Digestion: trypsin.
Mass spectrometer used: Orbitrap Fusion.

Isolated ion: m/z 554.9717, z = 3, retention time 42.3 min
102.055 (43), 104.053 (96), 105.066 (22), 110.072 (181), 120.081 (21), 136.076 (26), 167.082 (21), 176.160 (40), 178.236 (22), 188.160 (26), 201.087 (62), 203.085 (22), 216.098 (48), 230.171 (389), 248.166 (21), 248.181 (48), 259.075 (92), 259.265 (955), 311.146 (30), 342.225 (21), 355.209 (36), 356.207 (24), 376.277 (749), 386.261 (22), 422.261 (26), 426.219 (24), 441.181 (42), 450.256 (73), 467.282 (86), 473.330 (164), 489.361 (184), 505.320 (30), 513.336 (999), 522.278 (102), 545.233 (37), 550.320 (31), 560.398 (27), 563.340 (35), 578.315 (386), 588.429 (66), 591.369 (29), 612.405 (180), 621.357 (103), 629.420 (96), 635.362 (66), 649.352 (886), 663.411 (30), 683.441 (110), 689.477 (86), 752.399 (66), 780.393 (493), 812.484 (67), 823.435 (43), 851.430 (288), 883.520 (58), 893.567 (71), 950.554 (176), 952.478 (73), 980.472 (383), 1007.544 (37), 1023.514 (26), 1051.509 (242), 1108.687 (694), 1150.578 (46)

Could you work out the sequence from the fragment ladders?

The precursor at m/z 554.9717 with charge 3+ has a neutral mass of 1661.893 Da.

The y series goes from the C-terminus, and its starting value is water plus a proton (19.018):
y1 376.277: +357.259 = K(+229.16)
y2 513.336: +137.059 = H
y3 612.405: +99.069 = V
y4 683.441: +71.036 = A
y5 812.484: +129.043 = E
y6 883.520: +71.036 = A
Subtracting the last y ion from MH+: 779.38 = a gap of unknown composition

The b-ion series, read from the N-terminus, with a start of 1.007 (one proton):
b2 450.256: +449.249 = a gap that could be G + Y, after taking off the terminal +229.16
b3 578.315: +128.059 = Q
b4 649.352: +71.037 = A
b5 780.393: +131.041 = M
b6 851.430: +71.037 = A
b7 980.472: +129.042 = E
b8 1051.509: +71.037 = A
b9 1150.578: +99.069 = V
Going from the last b ion to the whole peptide (MH+ minus water): 494.31 = a gap that could be H + K(+229.16)

Together the steps give {449.249}QAMAEAVHK(+229.16), with each open stretch written as its mass.

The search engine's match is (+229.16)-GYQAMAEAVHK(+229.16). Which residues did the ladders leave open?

(+229.16)-GY accounts for the 449.249 gap (calc. 449.248).
Whole peptide: calculated 1661.897 Da, measured 1661.893.

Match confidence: almost certain
Fragment matches:
513.336  y2
649.352  b4
376.277  y1
780.393  b5
230.171  intact tag
578.315  b3
980.472  b7
851.430  b6
1051.509  b8
110.072  imm(H)
612.405  y3
683.441  y4
621.357  a4
104.053  imm(M)
952.478  a7
450.256  b2
812.484  y5
752.399  a5
201.087  int(AE)
883.520  y6
1150.578  b9
823.435  a6
102.055  imm(E)
550.320  a3
1023.514  a8
422.261  a2
136.076  imm(Y)
203.085  int(AM)
342.225  y4++